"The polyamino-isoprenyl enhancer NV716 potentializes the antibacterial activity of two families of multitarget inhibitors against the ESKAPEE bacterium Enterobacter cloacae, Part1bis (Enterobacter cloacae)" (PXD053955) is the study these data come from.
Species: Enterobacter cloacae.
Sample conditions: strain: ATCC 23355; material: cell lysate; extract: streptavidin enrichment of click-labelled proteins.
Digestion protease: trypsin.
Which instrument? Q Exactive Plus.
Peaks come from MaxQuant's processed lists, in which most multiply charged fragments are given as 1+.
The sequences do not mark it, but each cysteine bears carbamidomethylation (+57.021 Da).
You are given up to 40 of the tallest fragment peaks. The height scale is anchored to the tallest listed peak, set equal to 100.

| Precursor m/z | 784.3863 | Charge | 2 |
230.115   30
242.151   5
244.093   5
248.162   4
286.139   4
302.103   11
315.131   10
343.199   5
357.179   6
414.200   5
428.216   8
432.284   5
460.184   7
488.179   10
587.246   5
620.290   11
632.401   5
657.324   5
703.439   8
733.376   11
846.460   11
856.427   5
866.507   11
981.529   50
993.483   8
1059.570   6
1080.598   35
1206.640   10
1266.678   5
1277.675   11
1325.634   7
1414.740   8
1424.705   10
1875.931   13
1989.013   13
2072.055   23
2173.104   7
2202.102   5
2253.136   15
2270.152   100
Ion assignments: 432.284 (y4+), 632.401 (y6+), 703.439 (y7+), 866.507 (y8+), 981.529 (y9+), 1080.598 (y10+), 1266.678 (y11+), 302.103 (b3+), 488.179 (b4+), 587.246 (b5+), 460.184 (a4+)
Putative IDs:
1) DADWVDYATVTALK (99%)
PTMs: none; Chemical formula: C71H106N16O24; Theoretical neutral mass: 1566.7566 Da; Intensity explained: 30%; From protein: 4-alpha-glucanotransferase (malQ, A0A7H8UBX3); Residues the ladder does not order: D1-D3, T9-V10, T11-K14